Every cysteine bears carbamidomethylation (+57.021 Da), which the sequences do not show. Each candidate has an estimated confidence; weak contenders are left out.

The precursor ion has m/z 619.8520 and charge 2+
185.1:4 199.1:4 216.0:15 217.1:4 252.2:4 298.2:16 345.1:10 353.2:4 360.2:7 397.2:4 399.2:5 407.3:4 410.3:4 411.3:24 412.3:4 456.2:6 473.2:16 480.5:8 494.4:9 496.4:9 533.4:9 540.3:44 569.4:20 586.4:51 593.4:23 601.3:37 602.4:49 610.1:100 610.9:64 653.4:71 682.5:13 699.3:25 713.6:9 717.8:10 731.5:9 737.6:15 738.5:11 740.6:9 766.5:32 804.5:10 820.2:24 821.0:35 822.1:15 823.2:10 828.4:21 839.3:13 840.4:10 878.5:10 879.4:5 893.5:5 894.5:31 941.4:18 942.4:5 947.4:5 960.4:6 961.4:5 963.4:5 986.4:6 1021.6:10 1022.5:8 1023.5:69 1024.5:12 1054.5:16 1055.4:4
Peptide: SQEQILEILR(+10)
How sure: 0.99
Modifications: a heavy SILAC label on R10
Chemical formula: C47[13C]6H93N11[15N]4O18
Calculated monoisotopic mass: 1237.6906 Da
Precursor mass error: -0.9 ppm
Explained intensity: 44%
Order not shown by the fragments: S1-Q2
Fragment matches:
y1 185.1
y2 298.2
y3 411.3
y4 540.3
y5 653.4
y6 766.5
y7 894.5
y8 1023.5
b2 216.0
b3 345.1
b4 473.2
b5 586.4
b6 699.3
b7 828.4
b8 941.4
b9 1054.5
b2-NH3 199.1
b4-NH3 456.2
y3+i 412.3
b8+i 942.4
y8+i 1024.5
b9+i 1055.4

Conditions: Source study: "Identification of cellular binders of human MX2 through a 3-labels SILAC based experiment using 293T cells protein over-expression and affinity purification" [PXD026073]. Origin (species): Homo sapiens. The sample: strain: 293T; material: cell lysate; extract: streptavidin affinity purification. The protein sample was treated with trypsin for digestion. Which instrument? LTQ Orbitrap Velos. Fragments were measured at unit resolution, so match them within 0.5 m/z.